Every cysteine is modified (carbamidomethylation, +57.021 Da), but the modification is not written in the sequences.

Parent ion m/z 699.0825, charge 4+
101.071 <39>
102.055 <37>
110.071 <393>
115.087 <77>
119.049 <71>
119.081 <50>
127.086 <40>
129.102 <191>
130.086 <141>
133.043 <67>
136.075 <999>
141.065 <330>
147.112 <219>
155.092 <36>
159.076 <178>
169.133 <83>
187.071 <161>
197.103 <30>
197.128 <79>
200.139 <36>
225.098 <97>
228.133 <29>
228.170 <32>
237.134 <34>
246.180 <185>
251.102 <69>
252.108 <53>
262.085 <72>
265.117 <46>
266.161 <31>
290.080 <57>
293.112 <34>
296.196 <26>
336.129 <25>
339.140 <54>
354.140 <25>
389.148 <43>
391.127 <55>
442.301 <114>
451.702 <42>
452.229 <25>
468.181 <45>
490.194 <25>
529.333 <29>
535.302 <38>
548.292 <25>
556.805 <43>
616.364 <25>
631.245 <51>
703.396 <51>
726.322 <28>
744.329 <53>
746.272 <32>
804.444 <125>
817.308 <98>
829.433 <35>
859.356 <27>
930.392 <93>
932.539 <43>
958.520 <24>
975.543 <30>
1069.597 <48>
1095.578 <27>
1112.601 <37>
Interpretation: ADYESHNLYTCEVVHK(carb)TSSSPVVK
Confidence: 0.75
Annotated peaks:
| m/z | ion |
|---|---|
| 102.06 | immonium E |
| 110.07 | immonium H |
| 129.10 | y1-H2O |
| 130.09 | y1-NH3 |
| 133.04 | immonium C(cam) |
| 136.08 | immonium Y |
| 147.11 | y1 |
| 159.08 | a2 |
| 169.13 | internal PV-CO |
| 187.07 | b2 |
| 197.10 | internal SH-CO |
| 197.13 | internal PV |
| 200.14 | internal NL-CO |
| 225.10 | internal SH |
| 228.13 | internal NL |
| 228.17 | y2-H2O |
| 237.13 | internal VH |
| 246.18 | y2 |
| 252.11 | internal HN |
| 262.09 | internal TC |
| 265.12 | internal YT |
| 290.08 | internal CE |
| 293.11 | internal YE |
| 296.20 | internal PVV |
| 336.13 | internal ESH-H2O |
| 339.14 | internal SHN |
| 354.14 | internal ESH |
| 389.15 | internal CEV |
| 391.13 | internal TCE |
| 442.30 | y4 |
| 468.18 | internal ESHN |
| 490.19 | internal TCEV |
| 529.33 | y5 |
| 548.29 | y10-NH3++ |
| 556.81 | y10++ |
| 616.36 | y6 |
| 703.40 | y7 |
| 804.44 | y8 |
| 817.31 | b7 |
| 930.39 | b8 |
| 958.52 | y9-NH3 |
| 975.54 | y9 |
| 1095.58 | y10-NH3 |
| 1112.60 | y10 |

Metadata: In terms of species, the sample is from Rattus norvegicus. The proteins were cleaved with trypsin.